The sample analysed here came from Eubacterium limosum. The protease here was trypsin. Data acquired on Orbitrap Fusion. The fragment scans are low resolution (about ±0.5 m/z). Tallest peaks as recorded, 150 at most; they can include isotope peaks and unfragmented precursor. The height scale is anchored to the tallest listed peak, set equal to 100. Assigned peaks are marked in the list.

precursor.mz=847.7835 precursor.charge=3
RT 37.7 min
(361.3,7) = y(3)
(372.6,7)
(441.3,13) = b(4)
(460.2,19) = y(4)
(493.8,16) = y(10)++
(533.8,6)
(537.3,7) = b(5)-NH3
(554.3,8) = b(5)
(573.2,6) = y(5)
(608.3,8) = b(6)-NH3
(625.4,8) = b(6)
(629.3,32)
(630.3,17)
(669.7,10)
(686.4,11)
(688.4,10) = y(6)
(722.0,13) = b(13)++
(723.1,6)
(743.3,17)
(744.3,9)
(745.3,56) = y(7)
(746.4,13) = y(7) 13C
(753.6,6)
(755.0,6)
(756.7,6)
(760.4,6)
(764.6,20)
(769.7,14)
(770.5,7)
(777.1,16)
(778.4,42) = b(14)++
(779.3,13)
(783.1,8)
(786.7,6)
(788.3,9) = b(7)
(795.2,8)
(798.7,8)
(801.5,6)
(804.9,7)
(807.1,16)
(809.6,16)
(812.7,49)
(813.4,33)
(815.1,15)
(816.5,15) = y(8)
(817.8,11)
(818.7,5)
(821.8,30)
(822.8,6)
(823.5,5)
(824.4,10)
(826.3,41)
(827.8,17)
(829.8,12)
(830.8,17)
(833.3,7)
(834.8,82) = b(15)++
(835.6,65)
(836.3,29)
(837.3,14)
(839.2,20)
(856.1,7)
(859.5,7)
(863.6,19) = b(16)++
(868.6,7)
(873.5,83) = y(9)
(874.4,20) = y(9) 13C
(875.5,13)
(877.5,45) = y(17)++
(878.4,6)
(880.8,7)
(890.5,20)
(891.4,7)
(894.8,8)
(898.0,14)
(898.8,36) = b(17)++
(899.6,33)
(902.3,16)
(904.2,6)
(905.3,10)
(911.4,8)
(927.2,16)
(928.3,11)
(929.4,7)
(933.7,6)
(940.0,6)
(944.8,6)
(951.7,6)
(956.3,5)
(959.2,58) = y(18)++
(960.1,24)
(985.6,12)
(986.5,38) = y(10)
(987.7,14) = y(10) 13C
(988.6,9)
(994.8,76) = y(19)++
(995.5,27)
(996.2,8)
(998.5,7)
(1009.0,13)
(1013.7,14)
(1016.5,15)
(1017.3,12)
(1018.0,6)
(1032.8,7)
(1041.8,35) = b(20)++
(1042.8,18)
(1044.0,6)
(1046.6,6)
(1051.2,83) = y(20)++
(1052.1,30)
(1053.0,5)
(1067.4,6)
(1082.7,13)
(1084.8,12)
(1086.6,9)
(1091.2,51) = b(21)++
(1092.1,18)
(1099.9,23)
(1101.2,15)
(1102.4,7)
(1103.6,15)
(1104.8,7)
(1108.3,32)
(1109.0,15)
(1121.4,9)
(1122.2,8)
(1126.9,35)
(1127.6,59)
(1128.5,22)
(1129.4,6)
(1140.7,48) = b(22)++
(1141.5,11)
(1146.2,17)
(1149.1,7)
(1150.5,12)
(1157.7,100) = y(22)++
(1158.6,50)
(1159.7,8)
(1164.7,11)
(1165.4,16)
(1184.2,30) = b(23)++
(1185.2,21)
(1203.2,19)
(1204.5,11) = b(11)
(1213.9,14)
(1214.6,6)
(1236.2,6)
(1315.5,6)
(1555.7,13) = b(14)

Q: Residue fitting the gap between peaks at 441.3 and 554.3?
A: They sit 113.0 apart, and that matches leucine or isoleucine (L/I) (residue mass 113.1).

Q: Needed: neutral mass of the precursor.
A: The calculation (m/z − 1.00728) × 3 returns 2540.329 Da.

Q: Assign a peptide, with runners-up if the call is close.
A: NINVLAYSDDVHTLIGAGDLVVSR [high, 99%]